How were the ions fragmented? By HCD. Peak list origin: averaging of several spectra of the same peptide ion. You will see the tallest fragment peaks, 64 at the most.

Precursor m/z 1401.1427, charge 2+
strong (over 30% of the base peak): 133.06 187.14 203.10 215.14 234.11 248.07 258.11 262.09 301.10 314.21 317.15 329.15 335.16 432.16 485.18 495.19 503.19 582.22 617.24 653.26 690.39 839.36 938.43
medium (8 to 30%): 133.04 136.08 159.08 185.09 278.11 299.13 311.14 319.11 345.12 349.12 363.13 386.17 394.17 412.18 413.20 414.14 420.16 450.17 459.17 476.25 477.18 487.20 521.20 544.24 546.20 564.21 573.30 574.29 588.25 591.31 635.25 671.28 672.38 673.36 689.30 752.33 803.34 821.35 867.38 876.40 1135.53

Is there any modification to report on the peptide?
Yes. The peptide carries the following: carbamidomethylation on C23.

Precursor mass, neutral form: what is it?
By the relation M = (m/z − 1.00728) × 2, M is 2800.271 Da.

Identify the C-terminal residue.
Residue: asparagine (N).

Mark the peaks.
133.06 [y1 +N] | 234.11 [y2 +T] | 335.16 [y3 +T] | 495.19 [y4 +C(cam)] | 582.22 [y5 +S] | 653.26 [y6 +A] | 752.33 [y7 +V] | 839.36 [y8 +S] | 938.43 [y9 +V] | 215.14 [b2 +TI] | 314.21 [b3 +V] | 591.31 [b5 +YN] | 690.39 [b6 +V] | 1135.53 [b10] | 317.15 [y3-18] | 477.18 [y4-18] | 564.21 [y5-18] | 635.25 [y6-18] | 821.35 [y8-18] | 573.30 [b5-18] | 574.29 [b5-17] | 672.38 [b6-18] | 673.36 [b6-17] | 187.14 [a2] | 159.08 [internal AS] | 185.09 [internal TT-18] | 203.10 [internal TT] | 248.07 [internal SC(cam)] | 262.09 [internal C(cam)T] | 278.11 [internal YN] | 301.10 [internal ASC(cam)-18] | 319.11 [internal ASC(cam)] | 329.15 [internal VND] | 345.12 [internal C(cam)TT-18] | 349.12 [internal SC(cam)T] | 363.13 [internal C(cam)TT] | 420.16 [internal ASC(cam)T] | 450.17 [internal SC(cam)TT] | 476.25 [internal VYNV] | 133.04 [imm. C(cam)] | 136.08 [imm. Y]

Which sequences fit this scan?
#1 TIVYNVNDDTLDGNDTIVSVASC(cam)TTN, secure

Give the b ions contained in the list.
b2, b3, b5, b6 and b10.

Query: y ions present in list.
y1, y2, y3, y4, y5, y6, y7, y8 and y9.

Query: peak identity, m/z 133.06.
m/z 133.06 is labelled y1, which refers to the last residue (N), charge 1+.